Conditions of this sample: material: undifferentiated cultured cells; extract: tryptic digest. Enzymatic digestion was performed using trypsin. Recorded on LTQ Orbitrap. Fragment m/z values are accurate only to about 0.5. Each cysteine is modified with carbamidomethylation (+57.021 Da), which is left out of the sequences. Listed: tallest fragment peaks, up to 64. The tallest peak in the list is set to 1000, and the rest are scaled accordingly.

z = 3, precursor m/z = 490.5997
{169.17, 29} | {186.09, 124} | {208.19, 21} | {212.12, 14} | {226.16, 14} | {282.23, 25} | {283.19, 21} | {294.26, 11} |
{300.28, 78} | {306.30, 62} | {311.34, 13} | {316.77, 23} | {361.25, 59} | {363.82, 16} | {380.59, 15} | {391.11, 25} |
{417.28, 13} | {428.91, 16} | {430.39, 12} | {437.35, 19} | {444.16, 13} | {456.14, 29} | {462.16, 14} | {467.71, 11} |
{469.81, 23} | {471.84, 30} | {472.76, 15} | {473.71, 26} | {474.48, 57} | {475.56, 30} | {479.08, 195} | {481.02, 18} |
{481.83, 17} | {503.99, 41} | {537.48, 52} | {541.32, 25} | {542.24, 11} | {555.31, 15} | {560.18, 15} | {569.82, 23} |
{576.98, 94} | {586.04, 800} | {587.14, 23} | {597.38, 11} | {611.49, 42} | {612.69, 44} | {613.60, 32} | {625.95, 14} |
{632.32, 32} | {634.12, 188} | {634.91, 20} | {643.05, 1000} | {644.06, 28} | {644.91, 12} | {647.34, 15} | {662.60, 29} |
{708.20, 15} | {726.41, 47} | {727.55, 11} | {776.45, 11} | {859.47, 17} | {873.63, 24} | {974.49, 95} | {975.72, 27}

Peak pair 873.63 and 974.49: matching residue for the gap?
The match is threonine (T): gap 100.86, residue mass 101.05.

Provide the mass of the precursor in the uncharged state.
Computed: 1468.777 Da. Method: (m/z − 1.00728) × 3.

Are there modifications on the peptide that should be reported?
No, none.

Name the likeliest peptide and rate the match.
GKNPVTFDHLSVR
ID confidence: 0.99

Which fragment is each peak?
b2-17 169.17, b2 186.09, b3-18 282.23, b3 300.28, y5(2+) 306.30, y3 361.25, y4 474.48, y9(2+) 537.48, y10-18(2+) 576.98, y10(2+) 586.04, y5 611.49, y11-18(2+) 634.12, y11(2+) 643.05, y7 873.63, y8 974.49

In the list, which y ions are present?
y3, y4, y5, y7, y8, y9, y10 and y11.

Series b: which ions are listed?
b2 and b3.

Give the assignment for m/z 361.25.
That's y3 at m/z 361.25, in other words the last 3 residues (SVR), charge 1+.

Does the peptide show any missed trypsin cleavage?
The missed-cleavage count is 1, with no cut after K2.